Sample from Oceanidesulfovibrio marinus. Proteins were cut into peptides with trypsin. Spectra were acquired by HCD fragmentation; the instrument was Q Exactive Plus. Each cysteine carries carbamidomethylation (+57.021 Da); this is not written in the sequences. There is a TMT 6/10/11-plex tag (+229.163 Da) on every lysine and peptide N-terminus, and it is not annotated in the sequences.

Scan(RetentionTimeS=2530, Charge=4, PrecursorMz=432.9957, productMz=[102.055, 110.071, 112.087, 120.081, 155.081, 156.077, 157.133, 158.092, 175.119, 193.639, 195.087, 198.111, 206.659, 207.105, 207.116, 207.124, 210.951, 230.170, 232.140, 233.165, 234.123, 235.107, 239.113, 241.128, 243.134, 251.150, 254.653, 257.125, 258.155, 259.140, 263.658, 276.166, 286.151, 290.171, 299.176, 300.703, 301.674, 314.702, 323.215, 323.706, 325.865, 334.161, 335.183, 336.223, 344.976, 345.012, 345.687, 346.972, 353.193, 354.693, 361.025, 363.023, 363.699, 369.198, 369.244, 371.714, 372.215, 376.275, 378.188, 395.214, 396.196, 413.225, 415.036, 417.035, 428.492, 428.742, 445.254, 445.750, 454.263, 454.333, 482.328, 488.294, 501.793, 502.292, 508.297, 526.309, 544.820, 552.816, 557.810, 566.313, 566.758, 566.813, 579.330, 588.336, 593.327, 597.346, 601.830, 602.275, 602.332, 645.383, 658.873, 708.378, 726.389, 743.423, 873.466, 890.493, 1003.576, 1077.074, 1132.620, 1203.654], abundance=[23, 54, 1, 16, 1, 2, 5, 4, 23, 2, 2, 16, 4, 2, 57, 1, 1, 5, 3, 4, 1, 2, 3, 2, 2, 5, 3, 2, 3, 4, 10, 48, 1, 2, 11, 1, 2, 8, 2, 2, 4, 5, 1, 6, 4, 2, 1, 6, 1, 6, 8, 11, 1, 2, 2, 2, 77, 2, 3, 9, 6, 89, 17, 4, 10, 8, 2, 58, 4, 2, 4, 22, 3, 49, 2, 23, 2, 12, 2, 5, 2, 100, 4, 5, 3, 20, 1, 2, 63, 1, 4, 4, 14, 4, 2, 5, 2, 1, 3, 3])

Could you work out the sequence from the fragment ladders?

Since the precursor at m/z 432.9957 has charge 4+, its neutral mass is 1727.954 Da.

Reading from the C-terminal end, the y series starts at water plus a proton (19.018):
y1 175.119: +156.101 = R
y2 276.166: +101.047 = T
y3 413.225: +137.059 = H
y4 526.309: +113.084 = L/I
y5 597.346: +71.037 = A
y6 726.389: +129.043 = E
Intact peptide (MH+) less the final y ion: 1002.57 = a gap of unknown composition

The b-ion series, read from the N-terminus, with a start of 1.007 (one proton):
b ion 743.423: +742.416 = a gap of unknown composition
b ion 890.493: +147.070 = F
b ion 1003.576: +113.083 = L/I
b ion 1132.620: +129.044 = E
b ion 1203.654: +71.034 = A

Putting the steps together: (742.416 Da)FLEALHTR. This is not a full sequence. L stands for leucine or isoleucine, which have the same mass.

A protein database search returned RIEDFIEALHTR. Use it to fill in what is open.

The gap of 742.416 is [TMT6plex]-RIED, calculated 742.418.
Peptide mass: 1727.952 Da (calculated).

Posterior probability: 99%
Ions assigned: 102.055 [imm E], 110.071 [imm H], 112.087 [imm R-NH3], 120.081 [imm F], 158.092 [y_1-NH3], 175.119 [y_1], 193.639 [b_1^2], 198.111 [y_3-H2O^2], 207.116 [y_3^2], 230.170 [whole tag], 239.113 [int HT], 243.134 [int IE], 251.150 [int LH], 254.653 [y_4-H2O^2], 258.155 [y_2-H2O], 259.140 [y_2-NH3], 263.658 [y_4^2], 276.166 [y_2], 290.171 [y_5-H2O^2], 299.176 [y_5^2], 314.702 [b_3^2], 354.693 [y_6-H2O^2], 363.699 [y_6^2], 372.215 [b_4^2], 395.214 [y_3-H2O], 396.196 [y_3-NH3], 413.225 [y_3], 428.492 [parent-H2O^4], 428.742 [parent-NH3^4], 445.750 [b_5^2], 482.328 [b_2-NH3], 502.292 [b_6^2], 508.297 [y_4-H2O], 526.309 [y_4], 557.810 [b_7-H2O^2], 566.813 [b_7^2], 579.330 [y_5-H2O], 593.327 [b_8-H2O^2], 597.346 [y_5], 602.332 [b_8^2], 658.873 [b_9^2], 708.378 [y_6-H2O], 726.389 [y_6], 743.423 [b_4], 873.466 [b_5-NH3], 890.493 [b_5], 1003.576 [b_6], 1132.620 [b_7], 1203.654 [b_8]